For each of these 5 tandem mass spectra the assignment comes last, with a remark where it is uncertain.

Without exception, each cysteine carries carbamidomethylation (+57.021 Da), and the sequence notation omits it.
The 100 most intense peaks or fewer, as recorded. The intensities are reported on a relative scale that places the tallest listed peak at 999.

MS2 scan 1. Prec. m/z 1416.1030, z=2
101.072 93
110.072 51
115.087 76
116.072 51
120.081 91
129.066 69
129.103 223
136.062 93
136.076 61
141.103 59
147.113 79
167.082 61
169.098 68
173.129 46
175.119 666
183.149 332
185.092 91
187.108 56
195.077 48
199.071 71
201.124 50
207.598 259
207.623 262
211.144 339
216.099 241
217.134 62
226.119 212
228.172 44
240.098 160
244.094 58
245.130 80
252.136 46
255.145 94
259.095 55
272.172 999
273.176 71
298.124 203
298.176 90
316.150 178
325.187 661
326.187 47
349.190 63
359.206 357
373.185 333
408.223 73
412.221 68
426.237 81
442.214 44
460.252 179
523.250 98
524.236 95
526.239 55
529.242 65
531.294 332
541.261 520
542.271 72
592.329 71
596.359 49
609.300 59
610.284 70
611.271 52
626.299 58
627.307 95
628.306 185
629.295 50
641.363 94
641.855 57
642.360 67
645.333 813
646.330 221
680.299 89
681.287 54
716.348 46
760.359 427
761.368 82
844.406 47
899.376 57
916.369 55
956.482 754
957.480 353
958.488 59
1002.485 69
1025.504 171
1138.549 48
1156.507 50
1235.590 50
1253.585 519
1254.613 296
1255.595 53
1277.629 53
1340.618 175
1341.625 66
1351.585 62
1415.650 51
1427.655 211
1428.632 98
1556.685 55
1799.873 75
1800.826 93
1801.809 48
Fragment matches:
120.081: imm. F
167.082: internal SP-H2O
175.119: y1
183.149: internal PL-CO
185.092: internal SP
211.144: internal PL
216.099: internal NT
217.134: internal PF-CO
245.130: internal PF
255.145: y2-NH3
272.172: y2
273.176: y2 isotope
298.124: b3-H2O
298.176: internal SPL
325.187: internal PLN
326.187: internal PLN isotope
359.206: y3
412.221: internal SPLN
426.237: internal PLNT
460.252: y4
526.239: b5-NH3
531.294: y5
541.261: internal PLNTD
626.299: b6-H2O
628.306: y6-NH3
645.333: y6
760.359: y7
761.368: y7 isotope
916.369: b9-NH3
956.482: y9
957.480: y9 isotope
958.488: y9 2nd isotope
1025.504: y10-H3PO4
1340.618: y13-H3PO4
1341.625: y13-H3PO4 isotope
1351.585: y12
1427.655: y14-H3PO4
1800.826: y17-H3PO4
Likeliest peptide: MSPLNTDSSPFQ(deam)SSPMS(ph)PVDNATSPR - 50%; else MSPLNTDSSPFQSSPMS(ph)PVDNATSPR via the M+1 peak - 35%; else another sequence or form - 15%

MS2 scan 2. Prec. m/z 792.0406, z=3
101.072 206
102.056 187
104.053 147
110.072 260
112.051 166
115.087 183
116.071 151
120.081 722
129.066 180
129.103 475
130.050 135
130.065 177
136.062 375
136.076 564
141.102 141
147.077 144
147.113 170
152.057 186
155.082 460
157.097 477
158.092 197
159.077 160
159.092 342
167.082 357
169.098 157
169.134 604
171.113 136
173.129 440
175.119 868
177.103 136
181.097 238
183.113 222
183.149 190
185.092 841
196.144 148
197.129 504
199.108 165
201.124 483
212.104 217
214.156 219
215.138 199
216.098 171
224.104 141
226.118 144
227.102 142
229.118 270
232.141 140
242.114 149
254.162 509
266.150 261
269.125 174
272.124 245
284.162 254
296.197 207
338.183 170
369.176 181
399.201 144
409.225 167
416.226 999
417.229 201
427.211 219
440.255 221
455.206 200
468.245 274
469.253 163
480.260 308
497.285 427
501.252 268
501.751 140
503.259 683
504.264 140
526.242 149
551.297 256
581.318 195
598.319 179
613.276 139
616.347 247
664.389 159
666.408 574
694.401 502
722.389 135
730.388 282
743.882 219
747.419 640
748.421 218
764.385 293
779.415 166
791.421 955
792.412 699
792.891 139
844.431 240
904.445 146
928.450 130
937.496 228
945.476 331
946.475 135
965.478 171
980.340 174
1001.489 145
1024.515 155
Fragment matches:
157.097: a2
158.092: y1-NH3
159.092: imm. W
167.082: b2-H2O
175.119: y1
185.092: b2
212.104: internal PGG
224.104: internal PSG-H2O
232.141: y2
242.114: internal PSG
266.150: internal SPV-H2O
269.125: internal PGGG
272.124: b3
284.162: internal SPV
369.176: b4
399.201: y4-NH3
416.226: y4
417.229: y4 isotope
455.206: internal PGGGW
468.245: b5
469.253: b5 isotope
503.259: y5
504.264: y5 isotope
526.242: internal PGGGWA
616.347: y6
730.388: y7
844.431: y8
928.450: y9-NH3
945.476: y9
946.475: y9 isotope
Likeliest peptide: SPSPVPGGGWAS(ph)PGLTNNLSPSGR via the M+2 peak - 95%
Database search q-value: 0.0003
Residues the ladder does not order: S1-P2, P6-L15, P21-S22

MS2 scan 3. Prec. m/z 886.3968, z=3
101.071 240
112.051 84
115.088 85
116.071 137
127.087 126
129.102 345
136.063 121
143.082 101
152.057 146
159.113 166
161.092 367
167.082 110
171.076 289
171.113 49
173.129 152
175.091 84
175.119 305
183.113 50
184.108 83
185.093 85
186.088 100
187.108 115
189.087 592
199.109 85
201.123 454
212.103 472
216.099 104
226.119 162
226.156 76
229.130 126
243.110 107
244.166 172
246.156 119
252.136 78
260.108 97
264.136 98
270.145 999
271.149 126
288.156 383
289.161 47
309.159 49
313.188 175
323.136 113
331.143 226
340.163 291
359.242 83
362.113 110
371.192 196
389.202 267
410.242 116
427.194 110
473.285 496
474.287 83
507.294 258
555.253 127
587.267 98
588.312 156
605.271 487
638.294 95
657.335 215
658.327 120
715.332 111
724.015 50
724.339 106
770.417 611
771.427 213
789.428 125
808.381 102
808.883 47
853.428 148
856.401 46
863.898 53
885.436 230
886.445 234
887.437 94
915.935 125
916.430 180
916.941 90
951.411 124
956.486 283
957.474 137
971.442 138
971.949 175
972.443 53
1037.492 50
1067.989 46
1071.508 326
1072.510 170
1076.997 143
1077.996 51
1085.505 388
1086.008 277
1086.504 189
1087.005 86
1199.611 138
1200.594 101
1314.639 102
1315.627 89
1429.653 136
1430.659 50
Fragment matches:
101.071: imm. Q
159.113: internal SV-CO
161.092: a2
171.076: b2-H2O
171.113: internal TP-CO
173.129: internal VT-CO
175.119: y1
183.113: internal VT-H2O
184.108: internal PN-CO
187.108: internal SV
189.087: b2
199.109: internal TP
201.123: internal VT
212.103: internal PN
216.099: internal QS
229.130: y2-NH3
243.110: internal NQ
246.156: y2
270.145: b3-H2O
271.149: b3-H2O isotope
288.156: b3
289.161: b3 isotope
340.163: internal PNQ
359.242: y3
371.192: b4-H2O
389.202: b4
427.194: internal PNQS
473.285: y4
474.287: y4 isotope
555.253: internal PNQSQ
588.312: y5
657.335: y6-H3PO4
715.332: y13-H3PO4++
770.417: y7-H3PO4
771.427: y7-H3PO4 isotope
808.381: y15-H3PO4++
808.883: y15-H3PO4++ isotope
915.935: y17-H3PO4++
916.430: y17-H3PO4++ isotope
956.486: y9-H3PO4
1071.508: y10-H3PO4
1072.510: y10-H3PO4 isotope
1085.505: y20-H3PO4++
1086.008: y20-H3PO4++ isotope
1086.504: y20-H3PO4++ 2nd isotope
1087.005: y20-H3PO4++ 3rd isotope
1199.611: y11-H3PO4
1314.639: y12-H3PO4
1429.653: y13-H3PO4
1430.659: y13-H3PO4 isotope
Likeliest peptide: TSVTPNQSQSVDDKDADLS(ph)DNLAR via the M+1 peak - 99%
Residues the ladder does not order: T1-S2, P5-S19

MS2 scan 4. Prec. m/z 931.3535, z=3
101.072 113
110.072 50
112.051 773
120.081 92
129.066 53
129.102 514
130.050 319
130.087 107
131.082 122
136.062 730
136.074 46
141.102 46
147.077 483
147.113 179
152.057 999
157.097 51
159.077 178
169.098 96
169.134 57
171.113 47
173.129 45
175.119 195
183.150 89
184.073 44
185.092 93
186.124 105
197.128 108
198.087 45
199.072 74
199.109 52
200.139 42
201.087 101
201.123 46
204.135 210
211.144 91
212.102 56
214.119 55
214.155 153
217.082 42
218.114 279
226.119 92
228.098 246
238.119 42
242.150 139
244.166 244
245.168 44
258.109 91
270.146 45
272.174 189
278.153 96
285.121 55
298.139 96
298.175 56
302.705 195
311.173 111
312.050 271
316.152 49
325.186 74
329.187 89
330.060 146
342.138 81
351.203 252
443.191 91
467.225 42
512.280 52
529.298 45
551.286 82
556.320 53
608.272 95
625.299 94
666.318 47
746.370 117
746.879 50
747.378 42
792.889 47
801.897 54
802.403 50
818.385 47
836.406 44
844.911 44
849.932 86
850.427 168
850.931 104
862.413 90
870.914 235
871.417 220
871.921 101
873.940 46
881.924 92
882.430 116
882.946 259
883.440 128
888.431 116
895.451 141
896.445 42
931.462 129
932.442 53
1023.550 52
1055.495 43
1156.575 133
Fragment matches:
101.072: imm. Q
120.081: imm. F
129.102: y1-H2O
130.087: y1-NH3
131.082: a2
147.113: y1
159.077: b2
186.124: y2-H2O
204.135: y2
228.098: b3-H3PO4
342.138: b4-H3PO4
351.203: y3
443.191: b5-H3PO4
512.280: y9++
551.286: y5
746.370: y14-H3PO4++
895.451: y8
1023.550: y9
Likeliest peptide: SAS(ph)NTS(ph)LS(ph)SQAS(ph)DNVKTDKAEFGK - 20%; else SAS(ph)NTSLS(ph)S(ph)QAS(ph)DNVKTDKAEFGK - 15%; else SAS(ph)NTS(ph)LSS(ph)QAS(ph)DNVKTDKAEFGK - 15%; else SASNTS(ph)LS(ph)S(ph)QAS(ph)DNVKTDKAEFGK - 10%; else another sequence or form - 40%

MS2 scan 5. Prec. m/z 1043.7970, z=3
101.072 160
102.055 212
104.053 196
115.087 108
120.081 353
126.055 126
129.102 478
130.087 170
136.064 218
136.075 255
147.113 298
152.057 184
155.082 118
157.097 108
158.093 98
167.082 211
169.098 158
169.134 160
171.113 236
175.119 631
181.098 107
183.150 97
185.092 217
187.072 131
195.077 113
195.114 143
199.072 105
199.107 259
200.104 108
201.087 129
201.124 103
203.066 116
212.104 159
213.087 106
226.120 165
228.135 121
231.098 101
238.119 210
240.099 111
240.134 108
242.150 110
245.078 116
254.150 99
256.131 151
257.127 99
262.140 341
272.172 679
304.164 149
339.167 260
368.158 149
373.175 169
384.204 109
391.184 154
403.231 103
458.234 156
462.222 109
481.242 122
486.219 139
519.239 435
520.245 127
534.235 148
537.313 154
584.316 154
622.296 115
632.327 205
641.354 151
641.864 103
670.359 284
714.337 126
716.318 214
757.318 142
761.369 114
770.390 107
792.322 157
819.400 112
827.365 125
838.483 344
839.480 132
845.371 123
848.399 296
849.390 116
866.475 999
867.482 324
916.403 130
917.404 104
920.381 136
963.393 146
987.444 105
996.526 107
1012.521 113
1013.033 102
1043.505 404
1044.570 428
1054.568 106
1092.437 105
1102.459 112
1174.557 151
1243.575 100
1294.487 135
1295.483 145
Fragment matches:
101.072: imm. Q
102.055: imm. E
104.053: imm. M
129.102: y1-H2O
130.087: y1-NH3
147.113: y1
238.119: internal PSA-H2O
242.150: internal LGA
256.131: internal PSA
262.140: y2
373.175: y3-H2O
384.204: b7++
391.184: y3
462.222: y4
486.219: internal PSATE
519.239: y5
520.245: y5 isotope
622.296: y12-H3PO4++
632.327: y6
670.359: b6
761.369: y7
838.483: a8
839.480: a8 isotope
848.399: y8
866.475: b8
867.482: b8 isotope
1174.557: y11
1243.575: y12-H3PO4
Likeliest peptide: SSERPLPVPSATESSMMS(ph)PTQSELGAEDK via the M+1 peak - 85%; else another sequence or form - 15%
Residues the ladder does not order: S1-L6, P9-S18, P19-Q21

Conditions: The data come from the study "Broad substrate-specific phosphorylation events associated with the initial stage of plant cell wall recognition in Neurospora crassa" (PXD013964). The sample under study is from Neurospora crassa. The protease used was trypsin. Instrument | Q Exactive.